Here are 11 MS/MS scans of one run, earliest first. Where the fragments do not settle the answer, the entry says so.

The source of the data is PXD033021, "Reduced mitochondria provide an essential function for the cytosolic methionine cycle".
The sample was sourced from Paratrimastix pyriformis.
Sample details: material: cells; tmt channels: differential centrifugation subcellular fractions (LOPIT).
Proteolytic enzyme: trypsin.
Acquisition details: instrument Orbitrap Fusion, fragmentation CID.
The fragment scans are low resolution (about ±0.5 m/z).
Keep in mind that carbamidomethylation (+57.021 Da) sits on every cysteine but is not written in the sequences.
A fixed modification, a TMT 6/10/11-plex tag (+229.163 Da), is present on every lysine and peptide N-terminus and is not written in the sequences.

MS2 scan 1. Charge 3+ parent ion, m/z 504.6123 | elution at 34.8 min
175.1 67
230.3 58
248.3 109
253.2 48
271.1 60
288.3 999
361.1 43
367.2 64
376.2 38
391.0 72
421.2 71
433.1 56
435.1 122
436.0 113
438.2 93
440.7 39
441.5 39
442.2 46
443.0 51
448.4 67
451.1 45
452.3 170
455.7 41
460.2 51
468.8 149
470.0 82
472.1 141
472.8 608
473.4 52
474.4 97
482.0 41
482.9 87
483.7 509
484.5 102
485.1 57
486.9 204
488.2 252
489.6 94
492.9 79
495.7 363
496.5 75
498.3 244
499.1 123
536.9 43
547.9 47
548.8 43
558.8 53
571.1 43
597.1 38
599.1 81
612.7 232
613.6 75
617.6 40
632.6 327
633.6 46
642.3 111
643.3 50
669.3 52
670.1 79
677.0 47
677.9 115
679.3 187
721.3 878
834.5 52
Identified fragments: no assignments
Ranked matches: unassigned

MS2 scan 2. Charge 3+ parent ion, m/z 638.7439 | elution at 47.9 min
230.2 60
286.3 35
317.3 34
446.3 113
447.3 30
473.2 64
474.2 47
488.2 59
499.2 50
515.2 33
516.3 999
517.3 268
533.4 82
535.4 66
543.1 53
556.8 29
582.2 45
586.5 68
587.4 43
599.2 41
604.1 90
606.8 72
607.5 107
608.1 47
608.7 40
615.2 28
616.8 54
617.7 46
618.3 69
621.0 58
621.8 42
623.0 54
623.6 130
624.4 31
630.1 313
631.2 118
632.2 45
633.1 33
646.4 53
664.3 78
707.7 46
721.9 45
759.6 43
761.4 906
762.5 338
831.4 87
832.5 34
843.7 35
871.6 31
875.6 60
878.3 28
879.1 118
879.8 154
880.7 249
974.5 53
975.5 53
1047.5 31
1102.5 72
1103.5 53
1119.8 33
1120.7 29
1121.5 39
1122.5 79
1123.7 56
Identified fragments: no assignments
Ranked matches: unassigned

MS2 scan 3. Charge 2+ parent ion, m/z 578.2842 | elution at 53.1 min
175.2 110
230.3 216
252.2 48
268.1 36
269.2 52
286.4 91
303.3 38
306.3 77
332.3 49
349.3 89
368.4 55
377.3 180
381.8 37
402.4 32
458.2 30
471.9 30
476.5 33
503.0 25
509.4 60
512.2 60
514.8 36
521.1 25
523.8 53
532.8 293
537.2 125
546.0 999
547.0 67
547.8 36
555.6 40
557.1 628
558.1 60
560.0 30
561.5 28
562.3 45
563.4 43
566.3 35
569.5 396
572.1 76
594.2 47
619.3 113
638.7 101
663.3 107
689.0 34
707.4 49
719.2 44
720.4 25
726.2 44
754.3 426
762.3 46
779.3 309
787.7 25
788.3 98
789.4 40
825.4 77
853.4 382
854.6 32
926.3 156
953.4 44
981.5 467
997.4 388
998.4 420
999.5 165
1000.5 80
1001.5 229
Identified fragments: 175.2 y1 +R | 303.3 y2 +Q | 402.4 y3 +V | 562.3 y4 +C | 619.3 y5 +G | 779.3 y6 +C | 377.3 b1 +F | 537.2 b2 +C | 594.2 b3 +G | 754.3 b4 +C | 853.4 b5 +V | 981.5 b6 +Q | 762.3 y6-NH3 | 349.3 a1 | 566.3 a3 | 569.5 parent-H2O²⁺
Ranked matches:
#1 FCGCVQR: 90%
Bonds covered: 6 of 6 | Organism: Paratrimastix pyriformis

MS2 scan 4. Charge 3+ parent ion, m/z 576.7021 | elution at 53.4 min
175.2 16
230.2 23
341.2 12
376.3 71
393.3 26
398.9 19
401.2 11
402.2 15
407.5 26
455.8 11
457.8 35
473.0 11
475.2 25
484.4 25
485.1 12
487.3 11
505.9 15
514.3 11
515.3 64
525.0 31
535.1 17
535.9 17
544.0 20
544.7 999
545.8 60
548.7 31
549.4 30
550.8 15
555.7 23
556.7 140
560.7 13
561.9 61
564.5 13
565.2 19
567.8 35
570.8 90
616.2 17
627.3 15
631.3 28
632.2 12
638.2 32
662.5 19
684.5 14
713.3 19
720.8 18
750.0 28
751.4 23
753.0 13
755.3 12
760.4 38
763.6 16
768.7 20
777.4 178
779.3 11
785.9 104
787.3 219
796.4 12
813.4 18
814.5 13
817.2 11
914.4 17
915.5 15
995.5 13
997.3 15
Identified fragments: no assignments
Ranked matches: unassigned

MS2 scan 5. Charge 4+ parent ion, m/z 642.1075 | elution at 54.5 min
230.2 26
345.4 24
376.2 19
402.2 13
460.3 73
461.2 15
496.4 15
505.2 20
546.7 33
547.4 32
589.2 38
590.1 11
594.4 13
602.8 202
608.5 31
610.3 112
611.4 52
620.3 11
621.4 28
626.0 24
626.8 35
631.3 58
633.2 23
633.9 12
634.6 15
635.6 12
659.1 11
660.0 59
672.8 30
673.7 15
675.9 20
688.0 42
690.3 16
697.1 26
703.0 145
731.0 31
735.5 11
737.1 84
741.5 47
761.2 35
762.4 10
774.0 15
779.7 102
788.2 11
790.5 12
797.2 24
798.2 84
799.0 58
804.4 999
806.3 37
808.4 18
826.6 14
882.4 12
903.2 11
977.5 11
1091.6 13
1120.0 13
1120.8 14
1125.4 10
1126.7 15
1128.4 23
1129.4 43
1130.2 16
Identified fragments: 546.7 y5²⁺ | 703.0 y12³⁺ | 345.4 b1 +D | 460.3 b2 +D | 589.2 b3 +E | 761.2 b5 +TA | 608.5 b7²⁺ +PK | 672.8 b8²⁺ +E | 737.1 b9²⁺ +E | 779.7 b10-NH3²⁺ | 602.8 y9³⁺ or y6-H2O²⁺ | 461.2 b2 M+1 | 590.1 b3 M+1 | 762.4 b5 M+1
Ranked matches:
#1 DDETAPKEETKEEK: 99%
Bonds covered: 7 of 13 | Organism: Paratrimastix pyriformis

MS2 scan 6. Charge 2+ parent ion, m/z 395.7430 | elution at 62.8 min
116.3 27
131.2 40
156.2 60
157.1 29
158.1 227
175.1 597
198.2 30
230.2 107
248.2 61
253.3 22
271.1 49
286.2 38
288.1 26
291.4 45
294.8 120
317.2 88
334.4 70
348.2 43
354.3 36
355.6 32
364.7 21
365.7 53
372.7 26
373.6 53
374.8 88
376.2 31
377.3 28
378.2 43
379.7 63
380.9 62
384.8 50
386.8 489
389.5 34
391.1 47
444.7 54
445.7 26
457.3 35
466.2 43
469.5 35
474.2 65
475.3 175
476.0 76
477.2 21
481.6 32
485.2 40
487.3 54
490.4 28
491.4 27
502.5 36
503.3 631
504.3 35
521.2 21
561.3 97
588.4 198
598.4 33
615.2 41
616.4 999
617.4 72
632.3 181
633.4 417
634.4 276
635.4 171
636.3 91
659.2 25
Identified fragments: no assignments
Ranked matches: not identified

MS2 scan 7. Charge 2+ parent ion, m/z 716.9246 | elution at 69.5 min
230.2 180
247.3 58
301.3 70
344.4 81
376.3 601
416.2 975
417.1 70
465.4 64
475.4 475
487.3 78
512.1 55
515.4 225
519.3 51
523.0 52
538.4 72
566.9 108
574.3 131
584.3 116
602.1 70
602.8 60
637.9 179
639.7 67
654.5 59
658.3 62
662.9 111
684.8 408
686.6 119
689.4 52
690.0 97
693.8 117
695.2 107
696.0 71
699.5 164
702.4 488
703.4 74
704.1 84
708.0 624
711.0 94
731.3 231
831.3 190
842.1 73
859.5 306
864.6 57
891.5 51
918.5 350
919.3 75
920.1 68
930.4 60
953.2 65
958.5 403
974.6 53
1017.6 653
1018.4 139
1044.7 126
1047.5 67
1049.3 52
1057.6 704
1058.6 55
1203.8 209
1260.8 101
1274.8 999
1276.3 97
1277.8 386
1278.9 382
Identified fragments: no assignments
Ranked matches: no confident match

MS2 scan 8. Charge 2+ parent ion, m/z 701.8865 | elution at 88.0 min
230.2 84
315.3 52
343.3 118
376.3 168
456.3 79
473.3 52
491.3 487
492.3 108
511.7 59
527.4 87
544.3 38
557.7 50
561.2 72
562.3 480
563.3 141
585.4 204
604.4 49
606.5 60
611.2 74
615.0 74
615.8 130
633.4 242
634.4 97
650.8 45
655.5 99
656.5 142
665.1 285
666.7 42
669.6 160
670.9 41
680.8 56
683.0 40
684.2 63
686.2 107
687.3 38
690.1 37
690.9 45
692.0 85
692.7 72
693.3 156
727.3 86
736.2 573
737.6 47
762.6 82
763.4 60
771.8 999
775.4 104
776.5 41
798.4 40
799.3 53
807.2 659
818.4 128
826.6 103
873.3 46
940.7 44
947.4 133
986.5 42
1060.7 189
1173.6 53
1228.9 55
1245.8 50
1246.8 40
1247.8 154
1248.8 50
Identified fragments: 818.4 y7 | 947.4 y8 +E | 1060.7 y9 +L | 343.3 b1 +L | 456.3 b2 +L | 585.4 b3 +E | 826.6 b5 +LQ | 940.7 b6 +N | 315.3 a1
Ranked matches:
#1 LLELQNCGAR: 80%

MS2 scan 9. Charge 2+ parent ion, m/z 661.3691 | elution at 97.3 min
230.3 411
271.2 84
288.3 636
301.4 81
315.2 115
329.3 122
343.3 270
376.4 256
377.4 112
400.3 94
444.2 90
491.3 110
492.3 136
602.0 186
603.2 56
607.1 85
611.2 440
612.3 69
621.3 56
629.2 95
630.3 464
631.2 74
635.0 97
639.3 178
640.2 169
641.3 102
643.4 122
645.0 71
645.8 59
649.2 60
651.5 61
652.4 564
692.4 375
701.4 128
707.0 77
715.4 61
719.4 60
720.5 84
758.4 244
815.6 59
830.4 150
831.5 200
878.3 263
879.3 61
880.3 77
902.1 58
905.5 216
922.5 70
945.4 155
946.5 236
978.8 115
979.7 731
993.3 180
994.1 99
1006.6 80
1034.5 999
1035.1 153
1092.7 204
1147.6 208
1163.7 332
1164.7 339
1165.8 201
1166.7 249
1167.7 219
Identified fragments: 288.3 y2 +LR | 621.3 y5 +GFE | 692.4 y6 +A | 878.3 y8 +GE | 979.7 y9 +T | 343.3 b1 +L | 444.2 b2 +T | 630.3 b4 +GE | 701.4 b5 +A | 758.4 b6 +G | 905.5 b7 +F | 1034.5 b8 +E | 1147.6 b9 +L | 271.2 y2-NH3 | 400.3 y3-NH3 | 315.2 a1 | 1006.6 a8 | 652.4 parent-H2O²⁺ | 631.2 b4 M+1 | 879.3 y8 M+1
Ranked matches:
#1 LTGEAGFELR: 98%
Bonds covered: 8 of 9 | Organism: Paratrimastix pyriformis

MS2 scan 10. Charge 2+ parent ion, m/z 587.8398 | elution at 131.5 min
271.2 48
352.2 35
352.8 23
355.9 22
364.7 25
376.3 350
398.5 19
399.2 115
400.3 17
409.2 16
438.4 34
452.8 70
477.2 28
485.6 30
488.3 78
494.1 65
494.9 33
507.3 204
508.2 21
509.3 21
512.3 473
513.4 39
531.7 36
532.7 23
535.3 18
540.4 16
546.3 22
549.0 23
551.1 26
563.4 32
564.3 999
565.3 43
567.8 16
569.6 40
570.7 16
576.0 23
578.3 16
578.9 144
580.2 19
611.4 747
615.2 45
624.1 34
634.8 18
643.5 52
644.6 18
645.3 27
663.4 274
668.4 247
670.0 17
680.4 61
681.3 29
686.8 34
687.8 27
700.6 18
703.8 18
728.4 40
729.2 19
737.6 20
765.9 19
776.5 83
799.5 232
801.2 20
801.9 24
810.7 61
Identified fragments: no assignments
Ranked matches: not identified

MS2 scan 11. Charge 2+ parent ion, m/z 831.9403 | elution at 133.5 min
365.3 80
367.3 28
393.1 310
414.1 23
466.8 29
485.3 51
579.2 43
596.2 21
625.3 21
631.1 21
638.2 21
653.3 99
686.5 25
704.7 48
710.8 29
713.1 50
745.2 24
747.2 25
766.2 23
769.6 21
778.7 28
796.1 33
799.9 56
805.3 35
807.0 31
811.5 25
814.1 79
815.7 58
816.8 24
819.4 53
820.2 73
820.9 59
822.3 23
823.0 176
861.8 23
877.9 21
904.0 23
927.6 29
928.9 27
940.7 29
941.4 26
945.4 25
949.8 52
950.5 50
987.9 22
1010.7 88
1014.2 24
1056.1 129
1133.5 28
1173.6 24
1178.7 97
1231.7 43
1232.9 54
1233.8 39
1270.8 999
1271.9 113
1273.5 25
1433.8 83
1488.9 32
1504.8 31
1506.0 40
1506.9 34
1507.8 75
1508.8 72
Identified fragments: 485.3 y3 +YFR | 1010.7 y8 | 1173.6 y9 +Y | 1270.8 y10 +P | 393.1 b1 +Y | 653.3 b3 +PY | 1178.7 b8 | 1488.9 b10 +YF | 596.2 y4-H2O | 819.4 b5-H2O | 365.3 a1 | 625.3 a3 | 823.0 parent-H2O²⁺ | 1271.9 y10 M+1
Ranked matches:
#1 YPYPSLVEYFR: 90%
Bonds covered: 5 of 10 | Organism: Paratrimastix pyriformis